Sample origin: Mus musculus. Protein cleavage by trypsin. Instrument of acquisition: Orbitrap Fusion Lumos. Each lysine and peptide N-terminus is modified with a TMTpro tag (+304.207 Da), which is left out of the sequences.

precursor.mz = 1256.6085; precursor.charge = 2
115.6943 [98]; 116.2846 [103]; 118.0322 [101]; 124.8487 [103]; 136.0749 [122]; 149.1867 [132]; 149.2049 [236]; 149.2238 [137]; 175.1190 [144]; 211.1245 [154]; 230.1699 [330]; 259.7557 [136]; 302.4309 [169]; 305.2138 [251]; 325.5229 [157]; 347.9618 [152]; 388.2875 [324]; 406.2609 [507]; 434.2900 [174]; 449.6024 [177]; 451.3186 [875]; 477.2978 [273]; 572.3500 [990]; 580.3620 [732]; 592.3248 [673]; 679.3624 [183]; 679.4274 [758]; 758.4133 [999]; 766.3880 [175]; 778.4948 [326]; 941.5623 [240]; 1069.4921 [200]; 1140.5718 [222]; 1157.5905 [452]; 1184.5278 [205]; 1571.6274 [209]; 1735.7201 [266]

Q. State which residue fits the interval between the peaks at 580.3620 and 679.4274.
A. Measured gap 99.0654 versus residue mass 99.0684: a match to valine (V).

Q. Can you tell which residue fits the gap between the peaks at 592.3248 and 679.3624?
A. A difference of 87.0376 is observed; it matches serine (S), residue mass 87.0320.

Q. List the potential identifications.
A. TADSSSSEDEEEYVVEK
Match probability: 99%

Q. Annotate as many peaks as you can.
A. {"y1": 451.32, "y2": 580.36, "y3": 679.43, "y4": 778.49, "y5": 941.56, "b1": 406.26, "b2": 477.30, "b3": 592.32, "b4": 679.36, "b5": 766.39, "b8": 1069.49, "b9": 1184.53, "b12": 1571.63, "y1-NH3": 434.29, "immonium Y": 136.07, "intact tag": 305.21}